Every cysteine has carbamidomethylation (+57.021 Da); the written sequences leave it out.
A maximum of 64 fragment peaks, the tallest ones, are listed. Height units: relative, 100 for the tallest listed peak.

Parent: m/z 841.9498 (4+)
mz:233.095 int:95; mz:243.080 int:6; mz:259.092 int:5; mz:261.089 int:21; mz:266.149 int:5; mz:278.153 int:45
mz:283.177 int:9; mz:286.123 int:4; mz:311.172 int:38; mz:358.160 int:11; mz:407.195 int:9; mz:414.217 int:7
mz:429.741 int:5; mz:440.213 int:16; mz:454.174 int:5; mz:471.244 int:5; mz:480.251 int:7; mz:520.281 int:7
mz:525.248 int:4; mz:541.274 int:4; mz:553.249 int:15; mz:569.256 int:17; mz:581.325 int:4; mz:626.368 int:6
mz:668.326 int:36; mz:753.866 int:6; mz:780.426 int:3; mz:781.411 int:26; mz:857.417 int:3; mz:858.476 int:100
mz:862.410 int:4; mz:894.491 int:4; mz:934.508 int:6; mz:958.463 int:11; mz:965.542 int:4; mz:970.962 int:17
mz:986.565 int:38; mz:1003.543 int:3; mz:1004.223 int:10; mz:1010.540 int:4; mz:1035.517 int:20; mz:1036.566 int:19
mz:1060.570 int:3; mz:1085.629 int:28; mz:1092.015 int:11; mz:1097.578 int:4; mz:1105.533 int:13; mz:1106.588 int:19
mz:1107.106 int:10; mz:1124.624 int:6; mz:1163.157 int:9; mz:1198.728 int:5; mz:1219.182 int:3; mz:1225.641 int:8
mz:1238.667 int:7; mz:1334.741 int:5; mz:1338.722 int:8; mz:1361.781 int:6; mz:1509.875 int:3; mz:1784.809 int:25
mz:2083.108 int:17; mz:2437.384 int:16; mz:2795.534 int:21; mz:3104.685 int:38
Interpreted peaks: y2 278.153, y3 407.195, y4 520.281, y7 858.476, y7++ 429.741, y8 986.565, y9 1085.629, y10 1198.728, y11 1361.781, y17 2083.108, y20 2437.384, y20++ 1219.182, y26 3104.685, b2 261.089, y18-NH3++ 1097.578, b2-H2O 243.080, b4-H2O 454.174, b5-H2O 553.249, a2 233.095, EE internal 259.092, PNV internal 311.172, VEE internal 358.160, PNVE internal 440.213, EEVI internal 471.244, PNVEE internal 569.256, PQIIE internal 581.325, PNVEEV internal 668.326
Peptide: EMPNVEEVIIKTDTKEFYLVKPQIIEMK, strong
Mods: none; Theoretical neutral mass: 3363.7710 Da; Mass error: -0.3 ppm; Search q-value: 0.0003; Taxon: Nitrososphaera viennensis; Measured neutral mass: 3363.770 Da

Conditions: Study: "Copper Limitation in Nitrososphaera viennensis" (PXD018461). Material from Nitrososphaera viennensis EN76 was analysed. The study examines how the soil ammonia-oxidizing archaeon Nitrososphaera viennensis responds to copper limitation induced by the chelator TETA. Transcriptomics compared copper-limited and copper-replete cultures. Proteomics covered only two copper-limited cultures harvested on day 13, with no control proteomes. Sample conditions: strain: EN76; material: cells; treatment: copper limitation (TETA chelator); time: 13 days; extract: TRIzol protein extract. Protein cleavage by trypsin. Instrument used: Q Exactive Plus. Fragments with a clear isotope pattern were recalculated as singly charged ions.